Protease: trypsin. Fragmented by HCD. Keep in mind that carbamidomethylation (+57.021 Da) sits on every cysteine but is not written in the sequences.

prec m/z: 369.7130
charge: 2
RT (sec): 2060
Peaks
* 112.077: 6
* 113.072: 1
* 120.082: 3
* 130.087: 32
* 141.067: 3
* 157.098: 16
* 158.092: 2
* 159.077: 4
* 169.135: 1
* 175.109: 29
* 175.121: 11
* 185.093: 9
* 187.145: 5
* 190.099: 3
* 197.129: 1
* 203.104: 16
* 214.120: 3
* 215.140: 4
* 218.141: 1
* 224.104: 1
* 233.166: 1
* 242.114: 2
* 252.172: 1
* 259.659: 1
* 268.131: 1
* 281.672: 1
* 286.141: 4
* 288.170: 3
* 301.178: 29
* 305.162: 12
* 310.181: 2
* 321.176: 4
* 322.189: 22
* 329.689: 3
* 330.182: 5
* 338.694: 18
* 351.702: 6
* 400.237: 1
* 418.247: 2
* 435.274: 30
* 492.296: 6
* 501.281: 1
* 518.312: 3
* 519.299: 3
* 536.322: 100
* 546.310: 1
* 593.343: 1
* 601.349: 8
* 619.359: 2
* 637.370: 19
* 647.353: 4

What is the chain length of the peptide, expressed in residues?
6 residues long.

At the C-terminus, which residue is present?
That is arginine (R).

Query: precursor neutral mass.
By the relation M = (m/z − 1.00728) × 2, M is 737.411 Da.

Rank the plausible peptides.
1. TTTLFR | 99%

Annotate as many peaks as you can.
immonium F = 120.082, y1-NH3 = 158.092, a2 = 175.109, y1 = 175.121, b2-H2O = 185.093, int. TL-CO = 187.145, int. TL-H2O = 197.129, b2 = 203.104, int. TL = 215.140, y4-H2O++ = 259.659, b3-H2O = 286.141, y2-NH3 = 305.162, y5-H2O++ = 310.181, y2 = 322.189, y3-NH3 = 418.247, y3 = 435.274, y4-H2O = 518.312, y4-NH3 = 519.299, y4 = 536.322, y5-H2O = 619.359, y5 = 637.370

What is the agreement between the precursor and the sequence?
Theoretical m/z 369.7109; mass error +5.8 ppm.

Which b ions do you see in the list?
b2.

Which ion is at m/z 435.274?
For m/z 435.274, the assignment is y3: the last 3 residues (LFR), charge 1+.

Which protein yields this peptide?
Small integral membrane protein 8 (SMIM8, Q96KF7), residues 30 to 35.